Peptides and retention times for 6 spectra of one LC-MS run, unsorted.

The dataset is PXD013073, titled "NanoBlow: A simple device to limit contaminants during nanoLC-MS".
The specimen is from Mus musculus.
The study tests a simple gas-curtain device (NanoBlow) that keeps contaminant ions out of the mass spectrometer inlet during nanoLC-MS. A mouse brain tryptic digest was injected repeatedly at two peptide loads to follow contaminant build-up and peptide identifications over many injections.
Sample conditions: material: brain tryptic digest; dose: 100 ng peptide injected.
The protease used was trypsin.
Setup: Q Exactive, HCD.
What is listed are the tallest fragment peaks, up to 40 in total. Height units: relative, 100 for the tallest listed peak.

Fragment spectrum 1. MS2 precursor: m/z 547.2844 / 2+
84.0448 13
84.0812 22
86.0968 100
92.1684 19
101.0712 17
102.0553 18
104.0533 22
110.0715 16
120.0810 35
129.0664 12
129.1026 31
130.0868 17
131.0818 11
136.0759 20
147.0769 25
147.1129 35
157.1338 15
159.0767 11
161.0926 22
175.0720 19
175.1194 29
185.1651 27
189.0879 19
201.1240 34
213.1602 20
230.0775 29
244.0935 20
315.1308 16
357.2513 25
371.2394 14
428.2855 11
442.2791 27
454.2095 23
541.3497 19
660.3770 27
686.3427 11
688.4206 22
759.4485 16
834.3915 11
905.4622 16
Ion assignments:
175.1194  y1 +R
371.2394  y3 +PV
442.2791  y4 +A
541.3497  y5 +V
688.4206  y6 +F
905.4622  y8 +GC[+57.0215]
189.0879  b2 +TS
161.0926  a2
120.0810  imm. F
Proposed sequence: TSGC[+57.0215]FVAPVR
Estimated probability: 0.99
RT (min): 39.7

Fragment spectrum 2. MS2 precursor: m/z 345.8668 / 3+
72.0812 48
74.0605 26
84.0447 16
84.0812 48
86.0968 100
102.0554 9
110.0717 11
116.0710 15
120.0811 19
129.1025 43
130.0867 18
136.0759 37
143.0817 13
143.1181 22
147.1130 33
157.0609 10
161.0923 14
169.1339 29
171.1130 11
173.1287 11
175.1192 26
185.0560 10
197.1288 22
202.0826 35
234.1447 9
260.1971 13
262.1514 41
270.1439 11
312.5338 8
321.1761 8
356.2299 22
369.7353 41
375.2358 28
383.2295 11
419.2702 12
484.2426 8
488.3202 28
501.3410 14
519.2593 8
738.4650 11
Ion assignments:
147.1130  y1 +K
74.0605  y1^2
234.1447  y2 +S
321.1761  y3 +S
161.0923  y3^2
484.2426  y4 +Y
356.2299  b4
129.1025  y1-H2O
130.0867  y1-NH3
72.0812  imm. V
84.0812  imm. K-NH3
86.0968  imm. L/I
136.0759  imm. Y
Proposed sequence: KGIGPVYSSK
Estimated probability: 0.99
RT (min): 22.3

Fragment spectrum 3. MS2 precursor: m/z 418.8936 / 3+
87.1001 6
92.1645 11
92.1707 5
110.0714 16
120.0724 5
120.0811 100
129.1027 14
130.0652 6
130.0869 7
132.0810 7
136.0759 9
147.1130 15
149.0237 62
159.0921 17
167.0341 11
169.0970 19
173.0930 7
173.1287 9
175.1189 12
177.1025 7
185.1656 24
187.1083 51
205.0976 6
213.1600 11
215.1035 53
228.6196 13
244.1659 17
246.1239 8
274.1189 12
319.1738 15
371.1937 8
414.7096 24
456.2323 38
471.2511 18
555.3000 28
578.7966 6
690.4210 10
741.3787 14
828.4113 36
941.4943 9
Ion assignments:
175.1189  y1 +R
319.1738  y3 +GS
456.2323  y4 +H
228.6196  y4^2
555.3000  y5 +V
741.3787  y6 +W
371.1937  y6^2
828.4113  y7 +S
414.7096  y7^2
941.4943  y8 +L
471.2511  y8^2
215.1035  b2 +VD
187.1083  a2
185.1656  int VL-CO
213.1600  int VL
246.1239  int SW-CO
274.1189  int SW
110.0714  imm. H
159.0921  imm. W
Proposed sequence: VDVLSWVHGSR
Estimated probability: 0.99
RT (min): 64.8

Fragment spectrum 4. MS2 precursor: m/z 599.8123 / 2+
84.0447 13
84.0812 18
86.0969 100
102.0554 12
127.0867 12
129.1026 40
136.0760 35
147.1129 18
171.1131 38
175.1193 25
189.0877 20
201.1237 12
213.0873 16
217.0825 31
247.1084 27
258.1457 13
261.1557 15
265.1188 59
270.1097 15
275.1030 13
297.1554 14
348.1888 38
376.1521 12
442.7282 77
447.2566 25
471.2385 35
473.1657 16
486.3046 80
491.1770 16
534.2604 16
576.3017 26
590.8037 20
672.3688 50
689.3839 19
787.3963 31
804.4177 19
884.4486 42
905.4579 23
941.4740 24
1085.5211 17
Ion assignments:
175.1193  y1 +R
486.3046  y4 +PTI
672.3688  y6 +GE
787.3963  y7 +D
884.4486  y8 +P
442.7282  y8^2
941.4740  y9 +G
471.2385  y9^2
1085.5211  y11 +GS
171.1131  b2 +LG
258.1457  b3 +S
534.2604  y11-H2O^2
297.1554  b4-H2O
590.8037  p-H2O^2
213.0873  int PD
270.1097  int GPD
84.0447  imm. E-H2O
86.0969  imm. L/I
102.0554  imm. E
Proposed sequence: LGSGPDGEPTIR
Estimated probability: 0.99
RT (min): 34.0

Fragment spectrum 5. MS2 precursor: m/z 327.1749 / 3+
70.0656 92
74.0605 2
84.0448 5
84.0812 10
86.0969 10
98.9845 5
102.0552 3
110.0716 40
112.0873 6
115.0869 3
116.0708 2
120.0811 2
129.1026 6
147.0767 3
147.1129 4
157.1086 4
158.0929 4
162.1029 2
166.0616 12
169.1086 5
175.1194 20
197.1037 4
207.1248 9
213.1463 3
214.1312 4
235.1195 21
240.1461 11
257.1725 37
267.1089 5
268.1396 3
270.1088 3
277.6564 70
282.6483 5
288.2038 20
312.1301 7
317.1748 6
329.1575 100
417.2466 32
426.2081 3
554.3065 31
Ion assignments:
175.1194  y1 +R
288.2038  y2 +L
417.2466  y3 +E
554.3065  y4 +H
277.6564  y4^2
214.1312  b2 +RG
329.1575  b3 +D
426.2081  b4 +P
157.1086  y1-H2O
158.0929  y1-NH3
317.1748  y5-H2O^2
197.1037  b2-NH3
312.1301  b3-NH3
207.1248  int PH-CO
235.1195  int PH
267.1089  int HE
270.1088  int GDP
70.0656  imm. P
84.0448  imm. E-H2O
86.0969  imm. L/I
102.0552  imm. E
110.0716  imm. H
112.0873  imm. R-NH3
Proposed sequence: RGDPHELR
Estimated probability: 0.99
RT (min): 10.2

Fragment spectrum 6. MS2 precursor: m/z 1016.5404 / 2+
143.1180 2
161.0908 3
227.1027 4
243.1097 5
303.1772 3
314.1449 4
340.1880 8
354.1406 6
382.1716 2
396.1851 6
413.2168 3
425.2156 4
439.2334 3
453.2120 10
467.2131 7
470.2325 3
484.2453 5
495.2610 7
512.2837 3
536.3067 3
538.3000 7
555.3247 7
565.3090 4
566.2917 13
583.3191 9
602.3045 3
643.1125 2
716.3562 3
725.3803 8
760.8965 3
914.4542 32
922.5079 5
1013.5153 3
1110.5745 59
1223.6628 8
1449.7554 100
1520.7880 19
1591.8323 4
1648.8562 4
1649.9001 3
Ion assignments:
303.1772  y3 +GAR
602.3045  y6 +PMA
716.3562  y8 +GG
914.4542  y10 +PT
1013.5153  y11 +V
1110.5745  y12 +P
1223.6628  y13 +L
1449.7554  y15 +PE
725.3803  y15^2
1520.7880  y16 +A
760.8965  y16^2
1591.8323  y17 +A
1648.8562  y18 +G
512.2837  b6
583.3191  b7 +A
922.5079  b10 +PEL
495.2610  b6-NH3
565.3090  b7-H2O
566.2917  b7-NH3
143.1180  a2
555.3247  a7
227.1027  int PE
243.1097  int NGA
314.1449  int NGAA
340.1880  int PEL
536.3067  int PELPV
Proposed sequence: GIVNGAAPELPVPTGGPMAGAR
Estimated probability: 0.99
RT (min): 78.8